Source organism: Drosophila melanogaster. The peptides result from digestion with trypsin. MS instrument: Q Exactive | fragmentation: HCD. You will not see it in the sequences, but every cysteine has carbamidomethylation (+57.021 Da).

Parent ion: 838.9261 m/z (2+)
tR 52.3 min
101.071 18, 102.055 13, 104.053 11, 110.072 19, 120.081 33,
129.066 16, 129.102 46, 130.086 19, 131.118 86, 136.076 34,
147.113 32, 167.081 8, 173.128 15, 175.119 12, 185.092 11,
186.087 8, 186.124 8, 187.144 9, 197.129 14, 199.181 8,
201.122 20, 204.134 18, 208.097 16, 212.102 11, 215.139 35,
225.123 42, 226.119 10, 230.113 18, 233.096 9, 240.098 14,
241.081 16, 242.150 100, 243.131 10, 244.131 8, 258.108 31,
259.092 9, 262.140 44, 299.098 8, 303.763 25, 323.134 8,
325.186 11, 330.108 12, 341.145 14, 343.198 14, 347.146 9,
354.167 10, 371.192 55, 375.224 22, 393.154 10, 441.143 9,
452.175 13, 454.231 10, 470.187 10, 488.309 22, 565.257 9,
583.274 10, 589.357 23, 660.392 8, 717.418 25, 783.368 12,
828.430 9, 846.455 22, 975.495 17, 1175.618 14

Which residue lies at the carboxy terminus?
Lysine, K.

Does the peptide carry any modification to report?
No, none.

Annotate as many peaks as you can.
y_1 = 147.11, y_2 = 262.14, y_3 = 375.22, y_4 = 488.31, y_5 = 589.36, y_6 = 660.39, y_7 = 717.42, y_8 = 846.46, y_9 = 975.50, y_11 = 1175.62, b_2 = 242.15, b_3 = 371.19, y_1-H2O = 129.10, y_1-NH3 = 130.09, y_2-H2O = 244.13, b_2-NH3 = 225.12, b_3-NH3 = 354.17, a_3 = 343.20, int(GA) = 129.07, int(SL-CO) = 173.13, int(TL-CO) = 187.14, int(TL-H2O) = 197.13, int(SL) = 201.12, int(GAT-H2O) = 212.10, int(TL) = 215.14, int(GAT) = 230.11, int(QE-H2O) = 240.10, int(EE-H2O) = 241.08, int(QE) = 258.11, int(EE) = 259.09, Q immonium = 101.07, E immonium = 102.06, M immonium = 104.05

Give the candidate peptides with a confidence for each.
LQEMSLEEGATLLDK
Probability: 0.99
Not ruled out: -

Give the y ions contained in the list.
y1, y2, y3, y4, y5, y6, y7, y8, y9 and y11.

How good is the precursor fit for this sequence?
Compared with the calculated m/z (838.9242), the error amounts to +2.3 ppm.

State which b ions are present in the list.
b2 and b3.